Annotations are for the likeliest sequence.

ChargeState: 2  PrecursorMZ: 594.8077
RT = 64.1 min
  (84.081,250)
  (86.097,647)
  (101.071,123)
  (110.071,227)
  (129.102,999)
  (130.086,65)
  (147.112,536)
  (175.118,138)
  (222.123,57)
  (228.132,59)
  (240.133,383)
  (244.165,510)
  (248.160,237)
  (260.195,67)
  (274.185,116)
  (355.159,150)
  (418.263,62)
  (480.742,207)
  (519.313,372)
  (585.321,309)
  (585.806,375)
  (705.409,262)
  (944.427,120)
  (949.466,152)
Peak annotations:
y(1)	147.11
y(2)	248.16
y(4)	418.26
y(5)	519.31
y(7)	705.41
y(9)	949.47
b(2)	240.13
b(3)	355.16
y(1)-H2O	129.10
y(1)-NH3	130.09
b(2)-H2O	222.12
precursor-H2O++	585.81
immonium K-NH3	84.08
immonium L/I	86.10
immonium Q	101.07
Call: (-17.03)-QKDESVTGLTK
Chance of being right: 0.99
Also possible: none in contention
Precursor error: -2.1 ppm
Observed mass: 1187.601 Da
Residues whose order the peaks leave open: Q1-K2, S5-V6, G8-L9

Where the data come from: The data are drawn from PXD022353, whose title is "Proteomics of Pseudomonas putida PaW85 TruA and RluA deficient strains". In terms of species, the sample is from Pseudomonas putida KT2440. Conditions of this sample: strain: PaW85 (KT2440 isogenic); material: whole cells; genotype: rluA deletion; medium: M9 glucose + casamino acids; time: mid-log phase. The protease used was trypsin. Recorded on LTQ Orbitrap XL.